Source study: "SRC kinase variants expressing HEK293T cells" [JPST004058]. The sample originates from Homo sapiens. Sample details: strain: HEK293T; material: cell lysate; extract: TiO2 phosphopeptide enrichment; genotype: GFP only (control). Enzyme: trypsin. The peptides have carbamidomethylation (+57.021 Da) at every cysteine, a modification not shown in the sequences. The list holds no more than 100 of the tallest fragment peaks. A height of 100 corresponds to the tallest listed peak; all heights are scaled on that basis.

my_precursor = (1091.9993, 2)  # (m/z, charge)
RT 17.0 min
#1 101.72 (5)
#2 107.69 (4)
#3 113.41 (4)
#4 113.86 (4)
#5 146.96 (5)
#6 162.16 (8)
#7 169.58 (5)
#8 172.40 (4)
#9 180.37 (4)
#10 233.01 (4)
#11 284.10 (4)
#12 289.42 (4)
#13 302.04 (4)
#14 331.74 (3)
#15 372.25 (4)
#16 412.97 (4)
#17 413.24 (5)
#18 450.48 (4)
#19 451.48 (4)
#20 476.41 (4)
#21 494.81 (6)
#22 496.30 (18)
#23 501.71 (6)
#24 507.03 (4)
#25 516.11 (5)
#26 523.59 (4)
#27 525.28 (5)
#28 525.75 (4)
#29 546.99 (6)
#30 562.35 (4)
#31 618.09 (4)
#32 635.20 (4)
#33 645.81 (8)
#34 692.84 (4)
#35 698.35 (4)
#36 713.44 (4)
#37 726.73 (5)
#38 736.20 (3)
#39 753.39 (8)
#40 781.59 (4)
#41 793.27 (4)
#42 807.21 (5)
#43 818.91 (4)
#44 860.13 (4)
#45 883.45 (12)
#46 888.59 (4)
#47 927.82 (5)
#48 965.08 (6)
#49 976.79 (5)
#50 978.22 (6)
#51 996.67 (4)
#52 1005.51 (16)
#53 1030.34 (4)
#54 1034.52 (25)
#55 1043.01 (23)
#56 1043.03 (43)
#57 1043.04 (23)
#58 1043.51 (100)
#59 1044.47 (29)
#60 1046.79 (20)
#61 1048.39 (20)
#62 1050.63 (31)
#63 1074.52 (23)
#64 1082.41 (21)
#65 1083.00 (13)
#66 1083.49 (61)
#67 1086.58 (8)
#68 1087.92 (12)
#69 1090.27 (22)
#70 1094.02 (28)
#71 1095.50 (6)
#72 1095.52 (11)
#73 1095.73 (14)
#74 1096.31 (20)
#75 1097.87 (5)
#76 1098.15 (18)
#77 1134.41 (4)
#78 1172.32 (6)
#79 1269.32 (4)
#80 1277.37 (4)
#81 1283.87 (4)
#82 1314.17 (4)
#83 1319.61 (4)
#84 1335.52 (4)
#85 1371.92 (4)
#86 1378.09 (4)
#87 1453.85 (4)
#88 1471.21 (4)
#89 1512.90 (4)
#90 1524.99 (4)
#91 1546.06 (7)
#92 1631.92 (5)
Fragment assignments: 1005.51 = y8 | 496.30 = b4 | 753.39 = b6 | 1043.01 = p-H3PO4++ | 1083.00 = p-H2O++ | 1083.49 = p-NH3++
Likeliest peptide: RPNKQEES[Phospho]ES[Phospho]PVERPLK
Posterior probability: 0.60